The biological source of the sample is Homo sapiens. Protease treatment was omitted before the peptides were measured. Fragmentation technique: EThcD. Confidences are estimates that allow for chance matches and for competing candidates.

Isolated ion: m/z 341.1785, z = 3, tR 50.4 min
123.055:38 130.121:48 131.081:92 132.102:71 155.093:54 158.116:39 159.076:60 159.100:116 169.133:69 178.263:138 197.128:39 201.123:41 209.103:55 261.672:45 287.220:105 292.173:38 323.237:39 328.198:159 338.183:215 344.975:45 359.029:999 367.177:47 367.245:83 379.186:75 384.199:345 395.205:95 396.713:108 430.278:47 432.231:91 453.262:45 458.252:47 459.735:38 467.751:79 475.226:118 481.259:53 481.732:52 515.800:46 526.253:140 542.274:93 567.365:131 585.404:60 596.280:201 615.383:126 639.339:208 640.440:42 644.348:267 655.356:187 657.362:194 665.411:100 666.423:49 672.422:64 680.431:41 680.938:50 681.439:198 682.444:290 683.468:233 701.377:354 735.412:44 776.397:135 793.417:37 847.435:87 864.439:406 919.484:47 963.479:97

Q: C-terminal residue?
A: That is arginine (R).

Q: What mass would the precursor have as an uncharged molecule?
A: The m/z less the proton mass (1.00728), all multiplied by 3, is 1020.514 Da.

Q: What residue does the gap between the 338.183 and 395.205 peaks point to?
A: It works out to 57.022, which fits glycine (G) (residue mass 57.021).

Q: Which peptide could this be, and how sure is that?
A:
1) SAAHLFGYR [0.99]

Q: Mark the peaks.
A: {"y_2": 338.183, "y_3": 395.205, "y_4": 542.274, "y_5": 655.356, "y_6 2+": 396.713, "y_7 2+": 432.231, "y_8 2+": 467.751, "z_1": 159.100, "z_3": 379.186, "z_4": 526.253, "z_5": 639.339, "z_6": 776.397, "z_7": 847.435, "z_8 2+": 459.735, "b_2": 159.076, "b_4": 367.177, "c_4": 384.199, "c_6": 644.348, "c_7": 701.377, "c_8": 864.439, "z_8+H": 919.484, "a_2": 131.081, "int AH": 209.103}

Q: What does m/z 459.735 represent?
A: m/z: 459.735 | Ion: z_8 2+ | Description: the last 8 residues (AAHLFGYR), charge 2+

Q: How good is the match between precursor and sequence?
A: The calculated m/z equals 341.1786; accordingly, the error equals -0.4 ppm.

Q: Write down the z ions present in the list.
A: z1, z3, z4, z5, z6, z7 and z8.